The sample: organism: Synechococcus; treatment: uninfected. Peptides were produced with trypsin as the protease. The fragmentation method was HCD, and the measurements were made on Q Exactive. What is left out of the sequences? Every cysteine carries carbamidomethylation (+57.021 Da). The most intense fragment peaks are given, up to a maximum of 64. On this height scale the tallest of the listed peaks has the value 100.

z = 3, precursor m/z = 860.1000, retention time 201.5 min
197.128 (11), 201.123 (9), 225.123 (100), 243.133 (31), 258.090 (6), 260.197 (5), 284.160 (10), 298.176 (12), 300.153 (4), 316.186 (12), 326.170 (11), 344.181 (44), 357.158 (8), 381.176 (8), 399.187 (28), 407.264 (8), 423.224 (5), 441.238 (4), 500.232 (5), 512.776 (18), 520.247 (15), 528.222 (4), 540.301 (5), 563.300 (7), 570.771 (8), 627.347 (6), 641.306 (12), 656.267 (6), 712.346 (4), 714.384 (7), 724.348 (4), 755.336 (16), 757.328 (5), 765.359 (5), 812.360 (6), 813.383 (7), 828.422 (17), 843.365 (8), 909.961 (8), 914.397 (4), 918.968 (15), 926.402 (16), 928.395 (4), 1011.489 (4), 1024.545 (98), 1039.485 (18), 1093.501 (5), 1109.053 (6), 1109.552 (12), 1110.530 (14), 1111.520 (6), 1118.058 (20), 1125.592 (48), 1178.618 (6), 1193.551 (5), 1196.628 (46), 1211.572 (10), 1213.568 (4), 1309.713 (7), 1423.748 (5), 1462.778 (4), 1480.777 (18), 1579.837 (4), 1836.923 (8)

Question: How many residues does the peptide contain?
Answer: Number of residues: 24.

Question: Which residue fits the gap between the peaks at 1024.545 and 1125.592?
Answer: The step is 101.047; threonine (T) has residue mass 101.048 and matches it.

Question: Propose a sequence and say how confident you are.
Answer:
- (+42.01)-TVTPVSDPCVGNLATPVNSGYFIK: 99%

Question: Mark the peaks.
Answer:
260.197,y2
407.264,y3
714.384,y6
828.422,y7
1024.545,y9
512.776,y9++
1125.592,y10
563.300,y10++
1196.628,y11
1309.713,y12
1423.748,y13
1480.777,y14
1579.837,y15
1836.923,y17
918.968,y17++
1118.058,y21++
243.133,b2
344.181,b3
441.238,b4
540.301,b5
1178.618,y11-H2O
1462.778,y14-H2O
909.961,y17-H2O++
1011.489,y19-NH3++
1109.053,y21-H2O++
1109.552,y21-NH3++
225.123,b2-H2O
326.170,b3-H2O
423.224,b4-H2O
724.348,b7-H2O
316.186,a3
197.128,internal-PV
201.123,internal-VT
258.090,internal-PC
284.160,internal-PVS
298.176,internal-VTP
357.158,internal-PCV
399.187,internal-PVSD
528.222,internal-PCVGN
641.306,internal-PCVGNL
656.267,internal-PVSDPC

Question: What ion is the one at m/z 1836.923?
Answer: The peak at m/z 1836.923 is the ion y17, which here means the last 17 residues (PCVGNLATPVNSGYFIK), charge 1+.

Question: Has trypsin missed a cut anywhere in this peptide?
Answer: Zero missed sites.

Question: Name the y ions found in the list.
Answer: y2, y3, y6, y7, y9, y10, y11, y12, y13, y14, y15, y17 and y21.

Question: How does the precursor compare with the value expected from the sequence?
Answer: m/z calculated: 860.1001. Resulting error: -0.1 ppm.